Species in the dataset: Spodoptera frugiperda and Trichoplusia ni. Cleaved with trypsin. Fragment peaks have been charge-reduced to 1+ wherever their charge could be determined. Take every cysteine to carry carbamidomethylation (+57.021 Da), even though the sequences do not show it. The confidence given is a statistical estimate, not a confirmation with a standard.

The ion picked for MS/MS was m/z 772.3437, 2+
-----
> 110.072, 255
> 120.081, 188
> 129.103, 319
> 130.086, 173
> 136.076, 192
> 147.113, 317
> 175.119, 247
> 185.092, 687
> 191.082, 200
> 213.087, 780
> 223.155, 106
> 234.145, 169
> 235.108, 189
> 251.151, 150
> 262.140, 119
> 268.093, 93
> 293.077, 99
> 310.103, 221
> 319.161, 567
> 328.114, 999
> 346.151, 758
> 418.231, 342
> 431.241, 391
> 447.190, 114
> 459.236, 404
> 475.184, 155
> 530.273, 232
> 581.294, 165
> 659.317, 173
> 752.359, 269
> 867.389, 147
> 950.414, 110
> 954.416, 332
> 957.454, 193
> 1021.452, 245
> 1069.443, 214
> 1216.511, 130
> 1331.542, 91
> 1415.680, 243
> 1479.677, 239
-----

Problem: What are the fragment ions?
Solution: 147.113 is y(1) +K; 234.145 is y(2) +S; 346.151 is b(3) +[Gln->pyro-Glu]-QPH; 459.236 is b(4) +L; 530.273 is b(5) +A; 659.317 is b(6) +E; 129.103 is y(1)-H2O; 130.086 is y(1)-NH3; 950.414 is y(8)-CH4SO; 1021.452 is y(9)-CH4SO; 191.082 is b(2)-H2O; 431.241 is a(4); 110.072 is imm. H

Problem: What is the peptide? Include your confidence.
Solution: [Gln->pyro-Glu]-QPHLAEM[Oxidation]LDEM[Oxidation]SK (near certain)

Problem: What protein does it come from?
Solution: Signal transducer and activator of transcription (LOC126910632, A0A9R0E0D9, Spodoptera frugiperda), residues 300 to 312 (other genes whose proteins hold it: 4).